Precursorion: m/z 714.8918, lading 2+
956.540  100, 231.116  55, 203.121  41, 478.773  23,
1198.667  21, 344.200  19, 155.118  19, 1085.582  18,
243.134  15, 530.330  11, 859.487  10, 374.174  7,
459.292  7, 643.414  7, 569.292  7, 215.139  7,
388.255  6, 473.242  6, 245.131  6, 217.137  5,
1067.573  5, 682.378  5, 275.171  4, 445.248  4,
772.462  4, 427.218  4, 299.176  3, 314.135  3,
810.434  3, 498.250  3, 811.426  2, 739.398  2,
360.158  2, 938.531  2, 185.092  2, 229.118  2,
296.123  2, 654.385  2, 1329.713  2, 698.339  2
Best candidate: VMLEPSEIAALGAK 0.99
Mods: none | Formula: C63H109N15O20S | Error: -0.2 ppm | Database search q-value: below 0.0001 | Protein match: Rieske-I iron sulfur protein (petA, O66460) | Residues: 31-44 | Stretches of unproven order: G12-K14
Peaks accounted for: 185.09 internal-PS | 203.12 a2 | 215.14 internal-LE-28 | 217.14 internal-ML-28 | 231.12 b2 | 243.13 internal-LE | 245.13 internal-ML | 275.17 y3 | 296.12 internal-EPS-18 | 314.14 internal-EPS | 344.20 b3 | 374.17 internal-MLE | 388.26 y4 | 427.22 internal-LEPS | 445.25 a4 | 459.29 y5 | 473.24 b4 | 478.77 y10^2 | 530.33 y6 | 569.29 internal-PSEIAA | 643.41 y7 | 772.46 y8 | 859.49 y9 | 938.53 y10-18 | 956.54 y10 | 1067.57 y11-18 | 1085.58 y11 | 1198.67 y12 | 1329.71 y13

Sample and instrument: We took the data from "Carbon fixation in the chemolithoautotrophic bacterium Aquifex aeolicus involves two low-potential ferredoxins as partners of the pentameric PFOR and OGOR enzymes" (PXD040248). The sample under study is from Aquifex aeolicus. Experimental condition: strain: VF5; material: cells; medium: SME mineral medium with thiosulfate under H2/CO2; time: late exponential phase; extract: total protein extract (5% SDS), S-Trap digestion. The protease here was trypsin. Instrument = Q Exactive; fragmentation = HCD.